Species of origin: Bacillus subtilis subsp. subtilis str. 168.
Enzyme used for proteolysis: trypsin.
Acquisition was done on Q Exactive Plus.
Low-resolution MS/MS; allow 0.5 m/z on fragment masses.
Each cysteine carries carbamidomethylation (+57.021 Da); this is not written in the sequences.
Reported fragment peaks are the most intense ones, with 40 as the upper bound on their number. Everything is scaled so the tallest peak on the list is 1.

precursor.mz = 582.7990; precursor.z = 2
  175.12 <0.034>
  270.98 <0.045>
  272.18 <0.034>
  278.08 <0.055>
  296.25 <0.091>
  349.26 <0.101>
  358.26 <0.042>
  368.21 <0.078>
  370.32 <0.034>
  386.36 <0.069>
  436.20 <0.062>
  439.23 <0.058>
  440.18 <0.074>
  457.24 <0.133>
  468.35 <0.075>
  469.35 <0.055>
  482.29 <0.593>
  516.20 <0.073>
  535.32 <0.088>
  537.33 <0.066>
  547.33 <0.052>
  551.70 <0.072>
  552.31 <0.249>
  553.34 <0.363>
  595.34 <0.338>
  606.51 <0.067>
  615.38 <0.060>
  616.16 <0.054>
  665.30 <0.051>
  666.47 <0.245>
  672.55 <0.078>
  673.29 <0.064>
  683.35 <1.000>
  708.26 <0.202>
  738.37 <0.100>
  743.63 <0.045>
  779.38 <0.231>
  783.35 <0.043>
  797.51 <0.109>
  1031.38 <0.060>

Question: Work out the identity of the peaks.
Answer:
  482.29 y(4)
  595.34 y(5)
  708.26 y(6)
  779.38 y(7)
  386.36 b(4)
  457.24 b(5)
  683.35 b(7)
  797.51 b(8)
  439.23 b(5)-H2O
  440.18 b(5)-NH3
  552.31 b(6)-H2O
  553.34 b(6)-NH3
  665.30 b(7)-H2O
  666.47 b(7)-NH3
  358.26 a(4)

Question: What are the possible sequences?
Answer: SANIALINYAD
Reliability: confident

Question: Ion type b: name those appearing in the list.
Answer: b4, b5, b7 and b8.

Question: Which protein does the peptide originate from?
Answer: Large ribosomal subunit protein uL2 (rplB, P42919), residues 88 to 98.